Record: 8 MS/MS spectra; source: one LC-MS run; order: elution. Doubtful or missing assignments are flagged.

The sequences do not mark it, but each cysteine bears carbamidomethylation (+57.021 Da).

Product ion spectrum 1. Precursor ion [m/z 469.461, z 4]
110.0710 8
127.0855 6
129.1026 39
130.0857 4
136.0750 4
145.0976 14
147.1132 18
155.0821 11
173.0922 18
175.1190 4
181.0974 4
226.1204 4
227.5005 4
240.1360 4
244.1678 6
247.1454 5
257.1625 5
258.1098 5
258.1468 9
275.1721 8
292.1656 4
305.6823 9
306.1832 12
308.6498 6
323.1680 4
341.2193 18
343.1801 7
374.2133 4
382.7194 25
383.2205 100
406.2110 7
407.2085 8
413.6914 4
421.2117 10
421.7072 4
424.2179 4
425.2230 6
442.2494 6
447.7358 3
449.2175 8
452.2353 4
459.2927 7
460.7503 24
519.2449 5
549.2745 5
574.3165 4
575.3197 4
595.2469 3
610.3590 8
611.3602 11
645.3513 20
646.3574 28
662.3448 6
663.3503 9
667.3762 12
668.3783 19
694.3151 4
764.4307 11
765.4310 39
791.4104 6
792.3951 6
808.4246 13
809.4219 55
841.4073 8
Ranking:
1. HSQTDKEPM[Oxidation]CPVGMNK: 60%
2. GM[Oxidation]CDPDGEHARRAMQK: 10%
The fragments do not clearly separate these candidates.
Interpreted peaks (first sequence): 147.1132 (y1), 449.2175 (y4), 645.3513 (y6), 323.1680 (y6(2+)), 413.6914 (b7(2+)), 129.1026 (y1-H2O), 130.0857 (y1-NH3), 110.0710 (Imm-H)

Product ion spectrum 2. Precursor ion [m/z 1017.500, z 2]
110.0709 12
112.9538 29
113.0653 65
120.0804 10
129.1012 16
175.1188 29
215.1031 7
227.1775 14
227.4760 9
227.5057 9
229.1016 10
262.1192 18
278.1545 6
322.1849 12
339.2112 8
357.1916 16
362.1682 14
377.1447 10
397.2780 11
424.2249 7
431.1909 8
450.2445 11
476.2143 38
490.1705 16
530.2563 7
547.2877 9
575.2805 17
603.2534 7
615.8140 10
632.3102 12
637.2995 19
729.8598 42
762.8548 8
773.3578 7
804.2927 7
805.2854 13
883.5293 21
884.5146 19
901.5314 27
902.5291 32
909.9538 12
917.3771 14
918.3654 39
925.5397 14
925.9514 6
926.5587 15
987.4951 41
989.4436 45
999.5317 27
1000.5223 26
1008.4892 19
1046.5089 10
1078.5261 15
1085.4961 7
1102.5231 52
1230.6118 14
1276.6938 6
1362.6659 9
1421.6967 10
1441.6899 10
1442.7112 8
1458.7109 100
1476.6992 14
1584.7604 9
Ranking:
1. ALHQYTLEPSEKPFDMK: 90%
Intensity explained: 12%; Backbone bonds with an ion: 6 of 16; Protein: Coatomer subunit gamma-2 (COPG2, A2VE21); Organism: Bos taurus
Interpreted peaks: 278.1545 (y2), 637.2995 (y5), 1078.5261 (y9), 1421.6967 (y12), 1584.7604 (y13), 322.1849 (b3), 450.2445 (b4), 129.1012 (y1-H2O), 1008.4892 (precursor-H2O(2+)), 110.0709 (Imm-H), 120.0804 (Imm-F)

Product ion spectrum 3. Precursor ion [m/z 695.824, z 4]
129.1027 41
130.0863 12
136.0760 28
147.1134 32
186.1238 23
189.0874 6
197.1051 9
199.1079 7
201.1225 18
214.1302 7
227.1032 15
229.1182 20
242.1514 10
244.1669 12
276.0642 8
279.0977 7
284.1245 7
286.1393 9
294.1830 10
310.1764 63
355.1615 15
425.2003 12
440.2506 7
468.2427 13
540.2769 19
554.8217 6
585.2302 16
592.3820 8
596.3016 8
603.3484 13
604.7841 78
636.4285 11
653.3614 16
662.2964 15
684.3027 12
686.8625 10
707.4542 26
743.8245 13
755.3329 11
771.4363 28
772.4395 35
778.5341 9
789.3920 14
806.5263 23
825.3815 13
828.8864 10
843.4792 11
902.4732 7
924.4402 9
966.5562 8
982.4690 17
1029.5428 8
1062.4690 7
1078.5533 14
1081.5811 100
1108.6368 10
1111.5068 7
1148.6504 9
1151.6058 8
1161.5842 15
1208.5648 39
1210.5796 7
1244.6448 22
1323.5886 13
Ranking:
1. GKPEGAIQNNDGLYDPECDDKGLFK: 99%
Intensity explained: 40%; Backbone bonds with an ion: 12 of 24; Protein: Epithelial cell adhesion molecule (EPCAM, Q3T0L5); Organism: Bos taurus
Interpreted peaks: 147.1134 (y1), 294.1830 (y2), 592.3820 (y5), 982.4690 (y8), 1111.5068 (y9), 1208.5648 (y10), 604.7841 (y10(2+)), 1323.5886 (y11), 662.2964 (y11(2+)), 743.8245 (y12(2+)), 828.8864 (y14(2+)), 186.1238 (b2), 540.2769 (b6), 653.3614 (b7), 129.1027 (y1-H2O), 130.0863 (y1-NH3), 242.1514 (internal GAI), 284.1245 (internal PEG), 286.1393 (internal DGL), 355.1615 (internal PEGA), 468.2427 (internal PEGAI), 596.3016 (internal PEGAIQ), 136.0760 (Imm-Y)
Probable second peptide in the scan: GRVPLLAVCDYK (2+, m/z 695.88): 214.1302 (b2), 310.1764 (y2), 425.2003 (y3), 585.2302 (y4), 684.3027 (y5), 707.4542 (b7), 806.5263 (b8), 966.5562 (b9), 1078.5533 (y9), 1081.5811 (b10), 1244.6448 (b11)

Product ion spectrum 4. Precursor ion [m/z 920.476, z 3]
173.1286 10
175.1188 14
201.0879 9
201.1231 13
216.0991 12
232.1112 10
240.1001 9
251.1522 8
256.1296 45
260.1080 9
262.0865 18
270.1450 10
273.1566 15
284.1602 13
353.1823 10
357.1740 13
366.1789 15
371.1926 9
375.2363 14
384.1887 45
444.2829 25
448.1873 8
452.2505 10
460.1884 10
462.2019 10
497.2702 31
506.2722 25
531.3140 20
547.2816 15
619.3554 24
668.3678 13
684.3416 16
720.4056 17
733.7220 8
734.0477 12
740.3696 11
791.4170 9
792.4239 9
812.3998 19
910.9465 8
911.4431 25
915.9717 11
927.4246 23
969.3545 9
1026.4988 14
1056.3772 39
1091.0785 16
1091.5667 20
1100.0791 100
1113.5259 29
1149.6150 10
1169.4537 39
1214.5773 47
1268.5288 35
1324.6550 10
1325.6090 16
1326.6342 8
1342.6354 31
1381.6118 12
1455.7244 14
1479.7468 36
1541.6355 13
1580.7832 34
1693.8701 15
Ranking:
1. ISTCVPGTLHITPNTEQELHSPTVK: 90%
Intensity explained: 40%; Backbone bonds with an ion: 10 of 24; Protein: POF1B actin binding protein (POF1B, G3X748); Organism: Bos taurus
Interpreted peaks: 444.2829 (y4), 531.3140 (y5), 668.3678 (y6), 1479.7468 (y13), 740.3696 (y13(2+)), 1580.7832 (y14), 1693.8701 (y15), 915.9717 (y16(2+)), 1100.0791 (y20(2+)), 1149.6150 (y21(2+)), 201.1231 (b2), 462.2019 (b4), 1091.0785 (y20-H2O(2+)), 1091.5667 (y20-NH3(2+)), 284.1602 (b3-H2O), 173.1286 (a2), 256.1296 (internal PGT), 353.1823 (internal QEL-H2O), 371.1926 (internal QEL), 448.1873 (internal STCV), 506.2722 (internal PGTLH), 619.3554 (internal PGTLHI)
Probable second peptide in the scan: EAVCIVLSDDTCSDEK (2+, m/z 920.90): 201.0879 (b2), 460.1884 (b4), 1056.3772 (y9), 1268.5288 (y11), 1381.6118 (y12)

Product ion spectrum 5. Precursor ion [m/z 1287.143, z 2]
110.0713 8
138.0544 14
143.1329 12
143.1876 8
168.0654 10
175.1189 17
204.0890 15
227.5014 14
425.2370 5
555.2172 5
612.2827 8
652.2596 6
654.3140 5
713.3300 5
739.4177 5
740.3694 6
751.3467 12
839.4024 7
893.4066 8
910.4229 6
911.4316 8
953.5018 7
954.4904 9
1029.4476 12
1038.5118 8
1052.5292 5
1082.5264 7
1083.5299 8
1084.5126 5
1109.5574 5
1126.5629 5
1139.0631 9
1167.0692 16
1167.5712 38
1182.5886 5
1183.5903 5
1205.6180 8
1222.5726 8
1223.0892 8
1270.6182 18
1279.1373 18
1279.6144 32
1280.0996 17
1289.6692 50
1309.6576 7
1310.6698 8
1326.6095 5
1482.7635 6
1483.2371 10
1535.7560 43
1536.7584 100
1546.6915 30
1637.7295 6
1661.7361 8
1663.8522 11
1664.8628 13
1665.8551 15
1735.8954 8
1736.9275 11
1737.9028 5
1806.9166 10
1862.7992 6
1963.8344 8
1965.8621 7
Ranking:
1. LQGPEENAAKPEQVESQTLAMFR: 90%
Intensity explained: 22%; Backbone bonds with an ion: 9 of 22; Protein: Perilipin (PLIN3, Q3SX32); Organism: Bos taurus
Interpreted peaks: 175.1189 (y1), 953.5018 (y8), 1082.5264 (y9), 1309.6576 (y11), 1535.7560 (y13), 1663.8522 (y14), 654.3140 (b6), 839.4024 (b8), 910.4229 (b9), 1038.5118 (b10), 1126.5629 (b21(2+)), 893.4066 (b9-NH3), 1052.5292 (b20-NH3(2+)), 1083.5299 (y9 isotope), 1310.6698 (y11 isotope), 1664.8628 (y14 isotope), 1665.8551 (y14 2nd isotope)

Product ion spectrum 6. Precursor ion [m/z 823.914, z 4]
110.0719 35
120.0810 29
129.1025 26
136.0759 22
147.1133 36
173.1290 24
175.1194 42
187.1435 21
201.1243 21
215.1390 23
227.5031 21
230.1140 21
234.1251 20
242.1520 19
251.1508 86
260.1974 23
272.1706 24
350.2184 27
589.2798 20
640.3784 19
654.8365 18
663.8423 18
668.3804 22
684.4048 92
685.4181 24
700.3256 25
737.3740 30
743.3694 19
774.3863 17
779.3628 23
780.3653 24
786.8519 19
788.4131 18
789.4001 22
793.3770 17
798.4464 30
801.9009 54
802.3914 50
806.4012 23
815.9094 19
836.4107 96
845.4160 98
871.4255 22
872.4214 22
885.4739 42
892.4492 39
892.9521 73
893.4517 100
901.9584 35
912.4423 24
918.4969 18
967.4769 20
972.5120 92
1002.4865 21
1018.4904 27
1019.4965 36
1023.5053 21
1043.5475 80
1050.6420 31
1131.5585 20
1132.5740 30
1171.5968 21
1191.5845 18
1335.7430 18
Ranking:
1. LHVDGQELPHSLFESIMSTQASSNPNNVLK: 99%
Intensity explained: 64%; Backbone bonds with an ion: 18 of 29; Protein: Phosphoribosylformylglycinamidine synthase (PFAS, F1N4K1); Organism: Bos taurus
Interpreted peaks: 147.1133 (y1), 260.1974 (y2), 684.4048 (y6), 798.4464 (y7), 885.4739 (y8), 972.5120 (y9), 1043.5475 (y10), 1171.5968 (y11), 251.1508 (b2), 350.2184 (b3), 779.3628 (b7), 892.4492 (b8), 663.8423 (b12(2+)), 737.3740 (b13(2+)), 801.9009 (b14(2+)), 845.4160 (b15(2+)), 901.9584 (b16(2+)), 967.4769 (b17(2+)), 774.3863 (b21(3+)), 129.1025 (y1-H2O), 654.8365 (b12-H2O(2+)), 793.3770 (b14-NH3(2+)), 836.4107 (b15-H2O(2+)), 892.9521 (b16-H2O(2+)), 893.4517 (b16-NH3(2+)), 1002.4865 (b18-NH3(2+)), 173.1290 (internal SL-CO), 201.1243 (internal SL), 230.1140 (internal TQ), 110.0719 (Imm-H), 120.0810 (Imm-F), 780.3653 (b7 isotope)

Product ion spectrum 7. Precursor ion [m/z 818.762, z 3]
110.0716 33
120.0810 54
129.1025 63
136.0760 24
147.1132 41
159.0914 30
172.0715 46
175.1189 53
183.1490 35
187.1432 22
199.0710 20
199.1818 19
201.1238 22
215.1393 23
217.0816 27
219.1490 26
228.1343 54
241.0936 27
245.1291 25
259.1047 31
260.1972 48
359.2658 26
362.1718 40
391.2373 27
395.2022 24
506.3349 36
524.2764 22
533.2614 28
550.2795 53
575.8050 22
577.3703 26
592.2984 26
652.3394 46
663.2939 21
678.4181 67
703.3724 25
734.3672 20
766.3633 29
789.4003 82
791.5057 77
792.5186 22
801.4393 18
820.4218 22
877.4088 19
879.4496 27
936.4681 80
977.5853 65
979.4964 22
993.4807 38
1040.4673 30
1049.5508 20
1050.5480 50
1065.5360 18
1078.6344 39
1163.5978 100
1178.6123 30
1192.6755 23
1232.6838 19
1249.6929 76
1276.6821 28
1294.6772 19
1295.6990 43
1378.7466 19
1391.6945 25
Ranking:
1. [Acetyl]-TKLEDHLEGIINIFHQYSVR: 98%
Intensity explained: 32%; Backbone bonds with an ion: 11 of 19; Protein: Protein S100-A12 (S100A12, P79105); Organism: Bos taurus
Interpreted peaks: 175.1189 (y1), 524.2764 (y4), 652.3394 (y5), 789.4003 (y6), 395.2022 (y6(2+)), 936.4681 (y7), 1049.5508 (y8), 1163.5978 (y9), 1276.6821 (y10), 766.3633 (b6), 879.4496 (b7), 1065.5360 (b9), 533.2614 (b9(2+)), 1178.6123 (b10), 703.3724 (b12(2+)), 110.0716 (Imm-H), 120.0810 (Imm-F), 136.0760 (Imm-Y)

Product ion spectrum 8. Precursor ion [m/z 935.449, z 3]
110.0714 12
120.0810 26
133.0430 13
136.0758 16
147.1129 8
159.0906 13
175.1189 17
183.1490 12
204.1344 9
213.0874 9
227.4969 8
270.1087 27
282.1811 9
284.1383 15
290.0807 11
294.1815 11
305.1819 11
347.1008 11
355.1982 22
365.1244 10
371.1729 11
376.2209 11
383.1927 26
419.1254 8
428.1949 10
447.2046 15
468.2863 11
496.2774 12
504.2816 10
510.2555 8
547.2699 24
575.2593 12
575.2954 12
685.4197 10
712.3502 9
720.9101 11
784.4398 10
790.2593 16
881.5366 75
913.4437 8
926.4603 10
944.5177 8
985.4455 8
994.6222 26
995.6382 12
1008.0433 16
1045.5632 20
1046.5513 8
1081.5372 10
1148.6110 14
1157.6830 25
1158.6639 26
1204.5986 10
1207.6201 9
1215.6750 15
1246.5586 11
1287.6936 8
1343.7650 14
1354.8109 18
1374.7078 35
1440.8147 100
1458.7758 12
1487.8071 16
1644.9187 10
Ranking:
1. ADCEENAPLCGFPWYLPVHFLIR: 90%
Intensity explained: 45%; Backbone bonds with an ion: 10 of 22; Protein: Endoplasmic reticulum metallopeptidase 1 (ERMP1, A0ABI0NKG0); Organism: Bos taurus
Interpreted peaks: 175.1189 (y1), 685.4197 (y5), 881.5366 (y7), 994.6222 (y8), 1157.6830 (y9), 1343.7650 (y10), 1440.8147 (y11), 720.9101 (y11(2+)), 1644.9187 (y13), 1008.0433 (y16(2+)), 347.1008 (b3), 790.2593 (b7), 282.1811 (internal APL), 371.1729 (internal PLC), 419.1254 (internal CEE), 428.1949 (internal PLCG), 447.2046 (internal PWY), 110.0714 (Imm-H), 120.0810 (Imm-F), 133.0430 (Imm-C(cam)), 136.0758 (Imm-Y), 159.0906 (Imm-W)

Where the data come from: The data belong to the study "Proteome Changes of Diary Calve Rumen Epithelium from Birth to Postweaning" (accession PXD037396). Organism of origin: Bos taurus. Sample conditions: strain: Holstein; material: rumen epithelium. The protease used was trypsin. These are HCD spectra acquired on Q Exactive HF.